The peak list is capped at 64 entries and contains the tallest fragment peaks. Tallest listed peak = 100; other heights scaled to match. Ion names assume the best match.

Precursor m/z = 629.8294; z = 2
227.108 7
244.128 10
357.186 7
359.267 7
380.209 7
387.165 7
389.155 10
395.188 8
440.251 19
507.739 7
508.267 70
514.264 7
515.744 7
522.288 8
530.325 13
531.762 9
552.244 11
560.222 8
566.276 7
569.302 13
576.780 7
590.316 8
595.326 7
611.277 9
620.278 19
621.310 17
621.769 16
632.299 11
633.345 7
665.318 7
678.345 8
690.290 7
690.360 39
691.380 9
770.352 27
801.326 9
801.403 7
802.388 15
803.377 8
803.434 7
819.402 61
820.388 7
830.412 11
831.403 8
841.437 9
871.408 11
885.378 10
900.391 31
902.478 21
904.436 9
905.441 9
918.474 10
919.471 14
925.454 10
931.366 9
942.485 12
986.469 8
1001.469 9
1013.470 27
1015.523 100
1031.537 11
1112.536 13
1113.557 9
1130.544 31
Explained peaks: 359.267 y3, 530.325 y5, 690.360 y6, 819.402 y7, 918.474 y8, 1015.523 y9, 508.267 y9++, 1130.544 y10, 244.128 b2, 440.251 b4, 569.302 b5, 900.391 b8, 1013.470 b9, 1112.536 b10, 801.403 y7-H2O, 802.388 y7-NH3, 621.310 precursor-NH3++
Possible identities:
* KDPVEC[Carbamidomethyl]GNLVK (0.99)
Chemical formula: C53H91N15O18S | Calculated mass: 1257.6387 Da | Cleavages seen: 9 of 10 | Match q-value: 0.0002 | Observed mass: 1257.644 Da | Stretches of unproven order: G7-N8

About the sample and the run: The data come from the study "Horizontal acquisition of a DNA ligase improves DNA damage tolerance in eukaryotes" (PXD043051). Taxonomy: Adineta vaga. The sample: material: whole animal soluble protein extract. The peptides result from digestion with trypsin. Instrument | timsTOF Pro.